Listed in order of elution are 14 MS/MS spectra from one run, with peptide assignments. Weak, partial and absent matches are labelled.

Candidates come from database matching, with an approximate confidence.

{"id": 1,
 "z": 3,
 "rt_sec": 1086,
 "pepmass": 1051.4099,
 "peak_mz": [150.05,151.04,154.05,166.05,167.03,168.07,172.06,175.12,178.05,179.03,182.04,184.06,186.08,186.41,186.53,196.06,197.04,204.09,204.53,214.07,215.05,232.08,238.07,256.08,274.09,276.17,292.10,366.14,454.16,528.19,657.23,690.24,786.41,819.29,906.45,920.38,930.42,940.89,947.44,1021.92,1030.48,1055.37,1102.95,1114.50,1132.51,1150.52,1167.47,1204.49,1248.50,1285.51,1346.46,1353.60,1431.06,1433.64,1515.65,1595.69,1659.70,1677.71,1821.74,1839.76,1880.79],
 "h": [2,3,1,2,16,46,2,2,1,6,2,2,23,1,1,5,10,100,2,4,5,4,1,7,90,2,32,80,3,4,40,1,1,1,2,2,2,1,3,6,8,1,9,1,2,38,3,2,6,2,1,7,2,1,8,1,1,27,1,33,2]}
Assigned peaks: y1 (175.12); y2 (276.17); ox HexNAc-2H2O (168.07); ox HexNAc-H2O (186.08); ox HexNAc (204.09); ox NeuAc-H2O (274.09); ox NeuAc (292.10); ox HexHexNAc (366.14); ox Hex2HexNAc (528.19); ox HexHexNAcNeuAc (657.23); Y5^2 (920.38); Y0 (947.44); Y1 (1150.52); Y2 (1353.60); Y3 (1515.65); Y4 (1677.71); Y5 (1839.76)
Proposed peptides: {"EDALN(HexNAc4Hex5NeuAc2)ETR": 0.90}
PTMs: an N-glycan of composition HexNAc4Hex5NeuAc2 on N5
Precursor mass error: -0.1 ppm

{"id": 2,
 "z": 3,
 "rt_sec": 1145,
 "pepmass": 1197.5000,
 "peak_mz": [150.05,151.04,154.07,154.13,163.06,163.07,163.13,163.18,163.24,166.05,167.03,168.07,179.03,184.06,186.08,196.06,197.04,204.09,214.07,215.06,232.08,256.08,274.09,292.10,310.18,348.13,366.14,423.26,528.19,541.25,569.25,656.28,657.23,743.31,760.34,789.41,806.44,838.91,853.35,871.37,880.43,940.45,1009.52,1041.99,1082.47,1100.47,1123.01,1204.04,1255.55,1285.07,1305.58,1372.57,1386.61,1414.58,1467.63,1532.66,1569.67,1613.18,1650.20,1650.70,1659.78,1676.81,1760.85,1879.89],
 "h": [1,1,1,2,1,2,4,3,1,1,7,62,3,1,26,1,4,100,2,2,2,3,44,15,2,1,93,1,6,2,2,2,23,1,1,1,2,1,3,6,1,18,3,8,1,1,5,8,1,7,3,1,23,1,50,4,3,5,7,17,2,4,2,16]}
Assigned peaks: y2 (310.18); y3 (423.26); y7 (806.44); b5 (569.25); b6 (656.28); b7 (743.31); b8 (871.37); b10 (1082.47); y7-17 (789.41); b8-18 (853.35); a5 (541.25); ox HexNAc-2H2O (168.07); ox HexNAc-H2O (186.08); ox HexNAc (204.09); ox NeuAc-H2O (274.09); ox NeuAc (292.10); ox HexHexNAc (366.14); ox Hex2HexNAc (528.19); ox HexHexNAcNeuAc (657.23); Y0^2 (838.91); Y1^2 (940.45); Y2^2 (1041.99); Y3^2 (1123.01); Y4^2 (1204.04); Y5^2 (1285.07); Y0 (1676.81); Y1 (1879.89)
Proposed peptides: {"VTAC(cam)HSSQPN(HexNAc4Hex5NeuAc1)ATLYK": 0.90}
PTMs: carbamidomethylation on C4 and an N-glycan of composition HexNAc4Hex5NeuAc1 on N10
Precursor mass error: +0.7 ppm

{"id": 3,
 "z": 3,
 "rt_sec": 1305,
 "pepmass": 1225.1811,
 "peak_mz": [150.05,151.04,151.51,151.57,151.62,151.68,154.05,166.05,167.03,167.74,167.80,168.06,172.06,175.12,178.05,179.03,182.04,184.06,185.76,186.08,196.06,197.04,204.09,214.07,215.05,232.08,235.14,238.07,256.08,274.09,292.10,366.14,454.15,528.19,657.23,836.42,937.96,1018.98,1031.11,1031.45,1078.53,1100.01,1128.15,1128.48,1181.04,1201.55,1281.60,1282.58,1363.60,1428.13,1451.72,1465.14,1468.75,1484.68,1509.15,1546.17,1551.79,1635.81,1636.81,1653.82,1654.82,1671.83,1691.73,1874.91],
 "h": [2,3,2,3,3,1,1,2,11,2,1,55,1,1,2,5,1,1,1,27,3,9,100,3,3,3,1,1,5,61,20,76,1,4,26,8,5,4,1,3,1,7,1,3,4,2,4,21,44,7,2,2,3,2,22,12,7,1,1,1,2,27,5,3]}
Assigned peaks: nothing assigned
Proposed peptides: unknown

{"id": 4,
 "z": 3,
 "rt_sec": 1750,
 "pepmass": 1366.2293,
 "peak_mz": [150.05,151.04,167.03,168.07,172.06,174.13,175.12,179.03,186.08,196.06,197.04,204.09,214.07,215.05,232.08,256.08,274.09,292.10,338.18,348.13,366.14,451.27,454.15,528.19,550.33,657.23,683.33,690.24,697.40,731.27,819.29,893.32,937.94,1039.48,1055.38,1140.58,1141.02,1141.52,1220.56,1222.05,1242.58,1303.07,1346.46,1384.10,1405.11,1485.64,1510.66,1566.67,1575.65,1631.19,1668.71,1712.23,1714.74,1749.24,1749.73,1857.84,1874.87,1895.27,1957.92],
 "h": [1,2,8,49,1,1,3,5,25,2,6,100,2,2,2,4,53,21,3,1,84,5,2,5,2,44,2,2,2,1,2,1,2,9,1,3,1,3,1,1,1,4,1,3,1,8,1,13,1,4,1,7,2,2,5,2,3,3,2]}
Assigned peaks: y1 (175.12); y2 (338.18); y3 (451.27); y4 (550.33); y5 (697.40); y9 (1140.58); y11-17^2 (683.33); ox HexNAc-2H2O (168.07); ox HexNAc-H2O (186.08); ox HexNAc (204.09); ox NeuAc-H2O (274.09); ox NeuAc (292.10); ox HexHexNAc (366.14); ox Hex2HexNAc (528.19); ox HexHexNAcNeuAc (657.23); Y0^2 (937.94); Y1^2 (1039.48); Y2^2 (1141.02); Y3^2 (1222.05); Y4^2 (1303.07); Y5^2 (1384.10); Y0 (1874.87); Y2^2+i (1141.52)
Proposed peptides: {"YNSQNQSNNQFVLYR, glycosylated (about 2222 Da of glycan, composition uncertain)": 0.90}

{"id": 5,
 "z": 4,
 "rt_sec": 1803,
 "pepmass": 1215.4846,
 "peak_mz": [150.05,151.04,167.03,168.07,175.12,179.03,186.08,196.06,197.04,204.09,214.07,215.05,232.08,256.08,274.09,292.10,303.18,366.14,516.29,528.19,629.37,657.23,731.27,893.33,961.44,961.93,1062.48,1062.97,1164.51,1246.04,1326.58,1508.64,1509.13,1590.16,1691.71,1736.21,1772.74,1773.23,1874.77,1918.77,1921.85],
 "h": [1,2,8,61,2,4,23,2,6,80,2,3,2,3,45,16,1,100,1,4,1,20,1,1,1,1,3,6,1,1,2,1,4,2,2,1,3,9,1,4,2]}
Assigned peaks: nothing assigned
Proposed peptides: not identified

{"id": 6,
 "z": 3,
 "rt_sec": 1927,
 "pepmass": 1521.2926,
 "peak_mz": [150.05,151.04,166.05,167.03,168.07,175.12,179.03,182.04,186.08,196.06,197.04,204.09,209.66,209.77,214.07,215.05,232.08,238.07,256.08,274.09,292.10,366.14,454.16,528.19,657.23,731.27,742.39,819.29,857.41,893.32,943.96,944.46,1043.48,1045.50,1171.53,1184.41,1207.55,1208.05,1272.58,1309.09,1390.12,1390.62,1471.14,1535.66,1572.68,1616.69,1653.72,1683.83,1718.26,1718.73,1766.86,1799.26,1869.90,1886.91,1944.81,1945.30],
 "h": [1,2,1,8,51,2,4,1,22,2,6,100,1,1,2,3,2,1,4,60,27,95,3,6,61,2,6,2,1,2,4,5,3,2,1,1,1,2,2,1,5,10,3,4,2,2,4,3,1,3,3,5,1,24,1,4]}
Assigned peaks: y1 (175.12); y5 (742.39); y6 (857.41); y8 (1043.48); y9 (1171.53); y10 (1272.58); ox HexNAc-2H2O (168.07); ox HexNAc-H2O (186.08); ox HexNAc (204.09); ox NeuAc-H2O (274.09); ox NeuAc (292.10); ox HexHexNAc (366.14); ox Hex2HexNAc (528.19); ox HexHexNAcNeuAc (657.23); Y1^2 (943.96); Y2^2 (1045.50); Y4^2 (1207.55); Y0 (1683.83); Y1 (1886.91); Y1^2+i (944.46); Y4^2+i (1208.05)
Proposed peptides: {"LANLTQGEDQYYLR with an N-glycan of about 2878 Da, composition not settled": 0.90}

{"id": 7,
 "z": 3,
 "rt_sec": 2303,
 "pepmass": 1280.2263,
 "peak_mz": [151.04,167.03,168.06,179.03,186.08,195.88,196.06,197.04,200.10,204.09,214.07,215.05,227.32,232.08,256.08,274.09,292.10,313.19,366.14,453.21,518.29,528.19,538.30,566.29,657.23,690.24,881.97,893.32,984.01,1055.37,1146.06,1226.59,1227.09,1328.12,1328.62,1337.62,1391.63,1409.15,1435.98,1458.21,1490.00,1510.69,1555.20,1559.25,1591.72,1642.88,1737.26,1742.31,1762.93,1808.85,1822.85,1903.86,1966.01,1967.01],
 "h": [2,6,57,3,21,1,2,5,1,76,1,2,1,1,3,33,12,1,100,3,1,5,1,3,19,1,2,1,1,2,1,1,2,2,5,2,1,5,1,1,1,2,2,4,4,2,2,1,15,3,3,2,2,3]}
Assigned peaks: y4 (518.29); b2 (200.10); b3 (313.19); ox HexNAc-2H2O (168.06); ox HexNAc-H2O (186.08); ox HexNAc (204.09); ox NeuAc-H2O (274.09); ox NeuAc (292.10); ox HexHexNAc (366.14); ox Hex2HexNAc (528.19); ox HexHexNAcNeuAc (657.23); Y1^2 (881.97); Y5^2 (1226.59); Y1 (1762.93); Y2 (1966.01); Y5^2+i (1227.09); Y2+i (1967.01)
Proposed peptides: {"AQLLQGLGFN(HexNAc5Hex6NeuAc1)LTER": 0.90}
PTMs: an N-glycan of composition HexNAc5Hex6NeuAc1 on N10
Precursor mass error: +0.3 ppm

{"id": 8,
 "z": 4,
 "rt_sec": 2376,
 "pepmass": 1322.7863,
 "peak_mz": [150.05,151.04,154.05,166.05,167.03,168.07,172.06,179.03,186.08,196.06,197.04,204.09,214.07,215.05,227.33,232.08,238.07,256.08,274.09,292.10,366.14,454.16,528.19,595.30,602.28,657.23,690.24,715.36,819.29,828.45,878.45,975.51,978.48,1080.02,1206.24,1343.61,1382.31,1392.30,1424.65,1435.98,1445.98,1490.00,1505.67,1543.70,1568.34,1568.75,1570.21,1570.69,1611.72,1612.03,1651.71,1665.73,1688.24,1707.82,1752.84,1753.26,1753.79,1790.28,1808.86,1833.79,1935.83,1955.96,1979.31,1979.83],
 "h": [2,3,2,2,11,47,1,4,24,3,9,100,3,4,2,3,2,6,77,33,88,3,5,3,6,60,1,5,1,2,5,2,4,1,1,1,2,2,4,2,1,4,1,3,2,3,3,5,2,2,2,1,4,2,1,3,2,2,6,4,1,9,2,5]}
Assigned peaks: y5 (602.28); y6 (715.36); y7 (828.45); y8 (975.51); ox HexNAc-2H2O (168.07); ox HexNAc-H2O (186.08); ox HexNAc (204.09); ox NeuAc-H2O (274.09); ox NeuAc (292.10); ox HexHexNAc (366.14); ox Hex2HexNAc (528.19); ox HexHexNAcNeuAc (657.23); Y1^2 (978.48); Y2^2 (1080.02); Y1 (1955.96)
Proposed peptides: {"YTGNASALFILPDQDK, glycosylated (about 3535 Da of glycan, composition uncertain)": 0.90}

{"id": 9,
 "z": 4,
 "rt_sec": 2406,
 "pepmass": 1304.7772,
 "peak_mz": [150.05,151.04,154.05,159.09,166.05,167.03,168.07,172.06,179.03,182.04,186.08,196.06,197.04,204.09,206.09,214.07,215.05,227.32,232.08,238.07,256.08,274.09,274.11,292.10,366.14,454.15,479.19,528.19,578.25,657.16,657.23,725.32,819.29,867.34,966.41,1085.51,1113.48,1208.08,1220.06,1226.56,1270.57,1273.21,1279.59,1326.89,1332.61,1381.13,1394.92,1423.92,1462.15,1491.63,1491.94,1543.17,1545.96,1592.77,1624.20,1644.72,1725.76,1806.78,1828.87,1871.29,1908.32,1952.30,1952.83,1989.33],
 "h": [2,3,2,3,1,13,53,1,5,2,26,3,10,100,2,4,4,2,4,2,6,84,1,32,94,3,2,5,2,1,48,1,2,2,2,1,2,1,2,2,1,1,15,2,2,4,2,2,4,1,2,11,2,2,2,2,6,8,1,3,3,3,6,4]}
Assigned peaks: b7 (867.34); b8 (966.41); b9 (1113.48); b10 (1226.56); ox HexNAc-2H2O (168.07); ox HexNAc-H2O (186.08); ox HexNAc (204.09); ox NeuAc-H2O (274.09); ox NeuAc (292.10); ox HexHexNAc (366.14); ox Hex2HexNAc (528.19); ox HexHexNAcNeuAc (657.23); Y1^2 (1279.59); Y2^2 (1381.13); Y3^2 (1462.15); Y4^2 (1543.17); Y5^2 (1624.20); int(PEDH) (479.19); int(PEDHV) (578.25); int(PEDHVF) (725.32); immonium W (159.09)
Proposed peptides: {"MAWPEDHVFISTPSFNYTGR, glycosylated (about 2861 Da of glycan, composition uncertain)": 0.90}

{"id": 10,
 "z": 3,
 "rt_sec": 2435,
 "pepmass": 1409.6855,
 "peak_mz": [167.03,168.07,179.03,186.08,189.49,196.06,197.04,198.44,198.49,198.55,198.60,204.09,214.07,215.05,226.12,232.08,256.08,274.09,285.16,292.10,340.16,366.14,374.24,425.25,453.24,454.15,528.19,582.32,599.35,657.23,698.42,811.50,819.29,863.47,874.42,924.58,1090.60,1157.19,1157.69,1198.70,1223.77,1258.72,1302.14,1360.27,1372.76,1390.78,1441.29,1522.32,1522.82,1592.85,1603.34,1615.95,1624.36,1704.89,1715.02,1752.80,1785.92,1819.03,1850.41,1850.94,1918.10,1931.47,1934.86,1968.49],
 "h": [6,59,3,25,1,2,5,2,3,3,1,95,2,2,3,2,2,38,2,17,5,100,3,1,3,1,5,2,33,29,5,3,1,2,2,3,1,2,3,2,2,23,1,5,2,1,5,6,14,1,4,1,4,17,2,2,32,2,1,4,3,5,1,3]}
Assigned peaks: y3 (374.24); y5 (599.35); y6 (698.42); y7 (811.50); y8 (924.58); y11 (1223.77); b3 (285.16); b8 (863.47); b10 (1090.60); b15 (1615.95); b16 (1715.02); y5-17 (582.32); b13-17 (1372.76); ox HexNAc-2H2O (168.07); ox HexNAc-H2O (186.08); ox HexNAc (204.09); ox NeuAc-H2O (274.09); ox NeuAc (292.10); ox HexHexNAc (366.14); ox Hex2HexNAc (528.19); ox HexHexNAcNeuAc (657.23); Y0^2 (1157.19); Y1^2 (1258.72); Y2^2 (1360.27); Y3^2 (1441.29); Y4^2 (1522.32); Y5^2 (1603.34); int(PQ) (226.12); int(PQN) (340.16); int(PQNL) (453.24); Y0^2+i (1157.69); Y4^2+i (1522.82)
Proposed peptides: {"VGQLQLSHN(HexNAc4Hex5NeuAc1)LSLVILVPQNLK": 0.90}
PTMs: an N-glycan of composition HexNAc4Hex5NeuAc1 on N9
Precursor mass error: -0.1 ppm

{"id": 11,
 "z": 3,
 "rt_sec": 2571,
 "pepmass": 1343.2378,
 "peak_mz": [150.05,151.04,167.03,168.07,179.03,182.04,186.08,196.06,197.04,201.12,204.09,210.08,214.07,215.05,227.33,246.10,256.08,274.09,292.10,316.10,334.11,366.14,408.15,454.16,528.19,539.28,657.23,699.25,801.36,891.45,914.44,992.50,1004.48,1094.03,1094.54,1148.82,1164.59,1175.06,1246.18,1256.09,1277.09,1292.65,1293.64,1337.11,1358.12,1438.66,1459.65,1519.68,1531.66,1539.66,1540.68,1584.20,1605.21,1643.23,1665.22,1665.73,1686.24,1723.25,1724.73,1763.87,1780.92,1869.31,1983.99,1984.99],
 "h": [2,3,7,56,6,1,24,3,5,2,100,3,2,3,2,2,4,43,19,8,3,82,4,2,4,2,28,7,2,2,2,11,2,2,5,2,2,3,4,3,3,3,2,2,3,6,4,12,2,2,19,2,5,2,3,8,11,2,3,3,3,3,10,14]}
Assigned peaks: b7 (801.36); b8 (914.44); b10 (1164.59); b11 (1292.65); b5-18 (539.28); a2 (201.12); ox HexNAc-2H2O (168.07); ox HexNAc-H2O (186.08); ox HexNAc (204.09); ox NeuAc-H2O (274.09); ox NeuAc (292.10); ox HexHexNAc (366.14); ox Hex2HexNAc (528.19); ox HexHexNAcNeuAc (657.23); Y1^2 (992.50); Y2^2 (1094.03); Y3^2 (1175.06); Y4^2 (1256.09); Y5^2 (1337.11); Y0 (1780.92); Y1 (1983.99); Y2^2+i (1094.54); Y1+i (1984.99)
Proposed peptides: {"DLQSLEDILHQVEN(HexNAc5Hex4NeuAc2)K with an M+1 precursor": 0.90}
PTMs: an N-glycan of composition HexNAc5Hex4NeuAc2 on N14

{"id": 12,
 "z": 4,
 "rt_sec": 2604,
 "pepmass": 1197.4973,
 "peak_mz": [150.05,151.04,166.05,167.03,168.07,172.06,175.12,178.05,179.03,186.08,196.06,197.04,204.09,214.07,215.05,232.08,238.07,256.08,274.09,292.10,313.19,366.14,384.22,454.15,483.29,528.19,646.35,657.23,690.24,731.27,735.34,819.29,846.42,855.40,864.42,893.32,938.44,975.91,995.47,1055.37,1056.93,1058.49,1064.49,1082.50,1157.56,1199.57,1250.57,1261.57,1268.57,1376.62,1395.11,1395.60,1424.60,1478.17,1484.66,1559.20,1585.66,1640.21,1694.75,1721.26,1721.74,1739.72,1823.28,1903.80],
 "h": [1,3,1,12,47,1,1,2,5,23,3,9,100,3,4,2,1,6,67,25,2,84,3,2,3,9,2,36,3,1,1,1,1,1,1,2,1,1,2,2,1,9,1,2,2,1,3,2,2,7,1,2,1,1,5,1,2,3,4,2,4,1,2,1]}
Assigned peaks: y1 (175.12); y7 (855.40); y16 (1903.80); b3 (313.19); b4 (384.22); b5 (483.29); b6 (646.35); b8 (864.42); b9 (995.47); b10 (1082.50); b11 (1268.57); b15 (1694.75); b8-18 (846.42); b10-18 (1064.49); b11-18 (1250.57); ox HexNAc-2H2O (168.07); ox HexNAc-H2O (186.08); ox HexNAc (204.09); ox NeuAc-H2O (274.09); ox NeuAc (292.10); ox HexHexNAc (366.14); ox Hex2HexNAc (528.19); ox HexHexNAcNeuAc (657.23); Y1^2 (1376.62); Y2^2 (1478.17); Y3^2 (1559.20); Y4^2 (1640.21)
Proposed peptides: {"ALQAVYSMMSWPDDVPPEGWN(HexNAc4Hex7NeuAc1)R": 0.90}
PTMs: an N-glycan of composition HexNAc4Hex7NeuAc1 on N21
Precursor mass error: +5.4 ppm

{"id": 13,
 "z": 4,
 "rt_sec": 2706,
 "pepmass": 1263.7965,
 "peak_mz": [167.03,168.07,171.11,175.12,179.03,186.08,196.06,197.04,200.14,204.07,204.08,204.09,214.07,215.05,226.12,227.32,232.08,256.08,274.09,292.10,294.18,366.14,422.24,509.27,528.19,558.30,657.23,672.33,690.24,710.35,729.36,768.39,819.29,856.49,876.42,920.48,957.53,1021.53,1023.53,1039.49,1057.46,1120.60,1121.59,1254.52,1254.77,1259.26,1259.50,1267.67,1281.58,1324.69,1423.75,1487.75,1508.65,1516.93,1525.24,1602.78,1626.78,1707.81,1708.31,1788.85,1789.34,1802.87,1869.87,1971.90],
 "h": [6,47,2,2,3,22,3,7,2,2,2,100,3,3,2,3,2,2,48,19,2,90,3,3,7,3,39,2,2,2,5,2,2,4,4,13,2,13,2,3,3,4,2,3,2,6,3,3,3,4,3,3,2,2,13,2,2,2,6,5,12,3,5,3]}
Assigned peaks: y1 (175.12); y6 (710.35); y8 (920.48); y9 (1021.53); y10 (1120.60); y11 (1267.67); y12 (1324.69); y13 (1487.75); y14 (1602.78); b7 (672.33); y8-64 (856.49); y9-64 (957.53); b8-17 (768.39); ox HexNAc-2H2O (168.07); ox HexNAc-H2O (186.08); ox HexNAc (204.09); ox NeuAc-H2O (274.09); ox NeuAc (292.10); ox HexHexNAc (366.14); ox Hex2HexNAc (528.19); ox HexHexNAcNeuAc (657.23); Y1^2 (1525.24); Y2^2 (1626.78); Y3^2 (1707.81); Y5^2 (1869.87); Y3^2+i (1708.31)
Proposed peptides: {"AN(HexNAc4Hex5NeuAc2)LSSQALQMSLDYGFVTPLTSM(ox)SIR with an M+1 precursor": 0.90}
PTMs: an N-glycan of composition HexNAc4Hex5NeuAc2 on N2 and oxidation on M23

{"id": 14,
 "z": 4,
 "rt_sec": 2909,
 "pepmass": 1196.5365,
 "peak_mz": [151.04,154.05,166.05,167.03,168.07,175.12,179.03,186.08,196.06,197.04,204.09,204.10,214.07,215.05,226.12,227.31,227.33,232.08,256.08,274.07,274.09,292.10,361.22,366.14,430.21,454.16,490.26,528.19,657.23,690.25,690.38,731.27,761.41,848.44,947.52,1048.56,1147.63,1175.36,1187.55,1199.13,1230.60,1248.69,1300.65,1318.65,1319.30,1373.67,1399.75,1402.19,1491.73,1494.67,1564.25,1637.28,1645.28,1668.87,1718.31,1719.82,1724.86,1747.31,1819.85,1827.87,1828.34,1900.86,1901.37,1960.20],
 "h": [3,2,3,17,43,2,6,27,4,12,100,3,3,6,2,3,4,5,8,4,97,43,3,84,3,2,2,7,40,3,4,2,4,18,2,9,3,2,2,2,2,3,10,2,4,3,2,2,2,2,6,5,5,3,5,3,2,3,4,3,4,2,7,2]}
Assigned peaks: y1 (175.12); y3 (361.22); y4 (490.26); y6 (690.38); y7 (761.41); y8 (848.44); y9 (947.52); y10 (1048.56); y11 (1147.63); y12 (1248.69); b4 (430.21); ox HexNAc-2H2O (168.07); ox HexNAc-H2O (186.08); ox HexNAc (204.09); ox HexHexNAc (366.14); ox Hex2HexNAc (528.19); Y0^2 (1199.13); Y1^2 (1300.65); Y1+Fuc^2 (1373.67); Y2^2 (1402.19); Y4^2 (1564.25); Y5^2 (1645.28)
Proposed peptides: {"GC(cam)VLLSYLNETVTVSASLESVR plus an N-glycan near 2385 Da; its composition is open, taking the precursor as the M+1 isotope peak": 0.90}

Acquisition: Tissue samples come in paired C and N pieces from nine donors (G2–G10), possibly cancer and adjacent normal tissue. Plasma and RB samples were processed in triplicate with additional pretreatment variants (SMSC, RPR). The sample: material: plasma. Cleavage enzyme: trypsin. Ions fragmented via HCD.